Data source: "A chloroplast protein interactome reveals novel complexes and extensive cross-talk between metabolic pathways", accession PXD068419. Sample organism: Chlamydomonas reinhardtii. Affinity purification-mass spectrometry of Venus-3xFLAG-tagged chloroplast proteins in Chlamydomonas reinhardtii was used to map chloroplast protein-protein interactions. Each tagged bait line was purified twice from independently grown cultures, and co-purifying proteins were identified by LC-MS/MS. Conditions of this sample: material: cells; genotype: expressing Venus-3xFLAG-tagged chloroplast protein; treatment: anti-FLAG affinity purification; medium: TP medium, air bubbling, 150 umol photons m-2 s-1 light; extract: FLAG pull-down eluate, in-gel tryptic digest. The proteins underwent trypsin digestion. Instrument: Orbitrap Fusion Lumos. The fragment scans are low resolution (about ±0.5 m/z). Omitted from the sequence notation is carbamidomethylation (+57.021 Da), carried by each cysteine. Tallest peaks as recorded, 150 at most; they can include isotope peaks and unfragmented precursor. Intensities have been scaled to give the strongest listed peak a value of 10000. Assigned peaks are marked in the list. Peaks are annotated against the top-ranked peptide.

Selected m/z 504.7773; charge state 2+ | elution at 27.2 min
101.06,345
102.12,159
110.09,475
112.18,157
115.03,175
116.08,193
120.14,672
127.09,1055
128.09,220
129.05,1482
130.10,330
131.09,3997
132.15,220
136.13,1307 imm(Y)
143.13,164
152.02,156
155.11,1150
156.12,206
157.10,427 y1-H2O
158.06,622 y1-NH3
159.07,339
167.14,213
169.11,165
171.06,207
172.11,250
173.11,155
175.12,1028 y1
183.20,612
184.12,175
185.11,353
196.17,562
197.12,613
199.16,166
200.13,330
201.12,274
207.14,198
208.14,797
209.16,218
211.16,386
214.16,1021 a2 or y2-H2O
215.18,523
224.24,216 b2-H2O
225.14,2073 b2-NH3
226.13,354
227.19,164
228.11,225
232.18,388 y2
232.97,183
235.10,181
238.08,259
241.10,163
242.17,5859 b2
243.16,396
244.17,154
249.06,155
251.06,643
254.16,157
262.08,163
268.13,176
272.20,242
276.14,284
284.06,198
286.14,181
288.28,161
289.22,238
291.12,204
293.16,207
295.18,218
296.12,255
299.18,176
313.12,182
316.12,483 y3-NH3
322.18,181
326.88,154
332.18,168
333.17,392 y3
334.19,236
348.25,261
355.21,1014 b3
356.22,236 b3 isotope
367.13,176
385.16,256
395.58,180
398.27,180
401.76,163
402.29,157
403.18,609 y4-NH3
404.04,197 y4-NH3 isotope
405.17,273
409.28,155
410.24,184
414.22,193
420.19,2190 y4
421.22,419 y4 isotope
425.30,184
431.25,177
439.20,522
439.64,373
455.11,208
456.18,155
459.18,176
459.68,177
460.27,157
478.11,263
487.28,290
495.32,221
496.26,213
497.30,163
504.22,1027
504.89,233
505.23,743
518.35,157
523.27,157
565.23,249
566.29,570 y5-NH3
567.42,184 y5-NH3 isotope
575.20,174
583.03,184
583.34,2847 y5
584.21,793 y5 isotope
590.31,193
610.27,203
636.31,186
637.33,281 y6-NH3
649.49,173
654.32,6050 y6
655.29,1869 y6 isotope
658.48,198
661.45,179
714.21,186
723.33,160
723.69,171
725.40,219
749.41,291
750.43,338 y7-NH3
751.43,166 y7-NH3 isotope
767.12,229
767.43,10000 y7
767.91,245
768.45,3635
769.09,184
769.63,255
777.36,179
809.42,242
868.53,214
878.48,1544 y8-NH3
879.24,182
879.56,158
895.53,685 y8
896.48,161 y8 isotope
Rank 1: LQLAYSTGR (99%)
Chemical formula: C44H73N13O14 | Monoisotopic mass: 1007.5400 Da | Explained intensity: 52% | Protein match: Ocp3 (OCP3, B0F9V8) | Protein positions: 165-173 | Observed mass: 1007.540 Da | Order not shown by the fragments: none